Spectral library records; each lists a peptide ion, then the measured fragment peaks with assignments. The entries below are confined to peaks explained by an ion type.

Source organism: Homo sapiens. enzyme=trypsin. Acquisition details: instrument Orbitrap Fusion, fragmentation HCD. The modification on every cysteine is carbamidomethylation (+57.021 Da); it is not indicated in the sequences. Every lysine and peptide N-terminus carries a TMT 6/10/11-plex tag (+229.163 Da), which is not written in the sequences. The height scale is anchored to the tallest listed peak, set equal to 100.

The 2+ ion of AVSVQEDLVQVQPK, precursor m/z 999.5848
101.07; 3 "imm Q"
228.13; 3 "int VQ"
230.17; 28 "whole tag"
273.21; 5 "a1"
301.21; 21 "b1"
372.28; 6 "a2"
376.28; 12 "y1"
400.28; 22 "b2"
473.33; 100 "y2"
487.31; 20 "b3"
558.38; 5 "a4"
568.37; 4 "b4-H2O"
583.38; 8 "y3-H2O"
584.36; 11 "y3-NH3"
586.38; 15 "b4"
601.39; 18 "y3"
686.44; 2 "a5"
700.46; 13 "y4"
714.44; 14 "b5"
811.49; 5 "y5-NH3"
828.52; 18 "y5"
843.48; 14 "b6"
927.59; 9 "y6"
958.50; 49 "b7"
990.58; 8 "p-H2O²⁺"
991.08; 19 "p-NH3²⁺"
1040.66; 13 "y7"
1043.59; 3 "a8"
1071.59; 34 "b8"
1142.66; 2 "a9"
1155.69; 6 "y8"
1170.66; 37 "b9"
1284.74; 7 "y9"
1298.72; 26 "b10"
1397.78; 24 "b11"
1412.80; 9 "y10"
1497.85; 2 "a12"
1511.86; 3 "y11"
1525.84; 20 "b12"
1598.90; 11 "y12"
1697.96; 4 "y13"
Match probability: 99%

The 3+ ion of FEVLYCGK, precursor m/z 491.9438
120.08; 7 "imm F"
133.04; 13 "imm C(cam)"
136.08; 71 "imm Y"
230.17; 32 "whole tag"
297.17; 9 "y3²⁺"
349.24; 3 "a1"
376.28; 47 "y1"
433.30; 71 "y2"
478.29; 3 "a2"
506.28; 44 "b2"
577.35; 9 "a3"
593.33; 69 "y3"
605.35; 100 "b3"
690.44; 7 "a4"
718.43; 73 "b4"
756.39; 25 "y4"
881.50; 13 "b5"
Match probability: 99%

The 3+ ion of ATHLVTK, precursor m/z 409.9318
110.07; 46 "imm H"
230.17; 46 "whole tag"
270.16; 21 "b3²⁺"
273.21; 4 "a1"
301.21; 8 "b1"
326.70; 5 "b4²⁺"
374.26; 3 "a2"
376.28; 100 "y1"
384.24; 5 "b2-H2O"
402.25; 23 "b2"
477.32; 48 "y2"
511.32; 14 "a3"
576.39; 27 "y3"
689.48; 6 "y4"
Match probability: 99%

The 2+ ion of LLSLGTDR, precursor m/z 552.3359
112.09; 8 "imm R-NH3"
158.09; 10 "y1-NH3"
175.12; 100 "y1"
230.17; 46 "whole tag"
273.12; 15 "y2-NH3"
290.15; 3 "y2"
315.26; 18 "a1"
343.25; 33 "b1"
374.17; 3 "y3-NH3"
428.34; 3 "a2"
431.19; 8 "y4-NH3"
448.22; 6 "y4"
456.34; 24 "b2"
525.36; 5 "b3-H2O"
543.33; 19 "p-H2O²⁺"
543.37; 33 "b3"
561.30; 5 "y5"
628.46; 4 "a4"
638.44; 6 "b4-H2O"
648.33; 26 "y6"
656.45; 21 "b4"
713.48; 23 "b5"
743.41; 3 "y7-H2O"
761.42; 48 "y7"
786.53; 4 "a6"
796.52; 3 "b6-H2O"
814.52; 14 "b6"
911.54; 3 "b7-H2O"
929.55; 65 "b7"
Match probability: 95%